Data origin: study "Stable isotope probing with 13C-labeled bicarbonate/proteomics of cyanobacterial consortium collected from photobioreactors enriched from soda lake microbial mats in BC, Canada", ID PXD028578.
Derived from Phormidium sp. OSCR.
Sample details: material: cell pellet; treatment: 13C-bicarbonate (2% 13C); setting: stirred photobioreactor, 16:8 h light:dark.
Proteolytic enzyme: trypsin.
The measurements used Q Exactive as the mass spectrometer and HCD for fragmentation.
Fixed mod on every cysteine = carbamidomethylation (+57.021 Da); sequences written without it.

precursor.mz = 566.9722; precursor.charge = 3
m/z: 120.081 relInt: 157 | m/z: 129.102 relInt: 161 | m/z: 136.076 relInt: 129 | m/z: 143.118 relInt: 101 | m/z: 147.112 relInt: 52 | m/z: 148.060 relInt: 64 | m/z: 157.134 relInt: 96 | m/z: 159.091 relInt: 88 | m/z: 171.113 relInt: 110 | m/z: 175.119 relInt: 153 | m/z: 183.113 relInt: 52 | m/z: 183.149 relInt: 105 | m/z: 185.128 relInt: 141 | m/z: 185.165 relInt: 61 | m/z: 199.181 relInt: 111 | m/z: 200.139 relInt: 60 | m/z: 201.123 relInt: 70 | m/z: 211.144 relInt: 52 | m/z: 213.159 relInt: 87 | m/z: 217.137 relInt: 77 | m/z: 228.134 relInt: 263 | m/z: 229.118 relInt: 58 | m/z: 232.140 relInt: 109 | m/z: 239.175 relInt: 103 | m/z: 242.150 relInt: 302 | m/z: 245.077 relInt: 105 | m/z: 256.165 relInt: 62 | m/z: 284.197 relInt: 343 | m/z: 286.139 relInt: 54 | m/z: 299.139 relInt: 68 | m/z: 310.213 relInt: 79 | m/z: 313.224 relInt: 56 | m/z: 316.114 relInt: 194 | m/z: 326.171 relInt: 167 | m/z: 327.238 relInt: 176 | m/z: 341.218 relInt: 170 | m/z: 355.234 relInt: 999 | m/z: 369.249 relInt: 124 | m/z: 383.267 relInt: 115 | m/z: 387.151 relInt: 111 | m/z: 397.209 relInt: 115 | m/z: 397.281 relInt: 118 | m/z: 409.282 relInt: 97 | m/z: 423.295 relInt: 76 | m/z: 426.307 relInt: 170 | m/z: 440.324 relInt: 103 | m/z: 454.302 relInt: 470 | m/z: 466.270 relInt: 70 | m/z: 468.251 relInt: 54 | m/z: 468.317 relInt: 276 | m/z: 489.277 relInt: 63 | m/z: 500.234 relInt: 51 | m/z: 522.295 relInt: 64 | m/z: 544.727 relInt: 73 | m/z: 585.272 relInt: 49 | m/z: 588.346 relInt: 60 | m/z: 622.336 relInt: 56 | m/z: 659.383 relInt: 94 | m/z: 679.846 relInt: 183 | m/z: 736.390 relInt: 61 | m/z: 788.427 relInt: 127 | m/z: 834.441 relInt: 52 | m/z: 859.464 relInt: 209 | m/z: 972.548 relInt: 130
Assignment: GGLIDEAALAEAVKEGR
P(correct): 0.99
PTMs: none; Monoisotopic mass: 1697.8948 Da; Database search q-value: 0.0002; Observed mass: 1697.895 Da
Fragment ions:
GLI internal: 284.197
b3: 228.134
y8: 859.464
DEA internal: 316.114
y13^2: 679.846
b4: 341.218
y1: 175.119
y9: 972.548
y7: 788.427
DEAA internal: 387.151
y2: 232.140
y6: 659.383
y10^2: 522.295
y4: 489.277
AAL internal: 256.165
y14^2: 736.390
a3: 200.139
y5: 588.346
y12^2: 622.336
a4: 313.224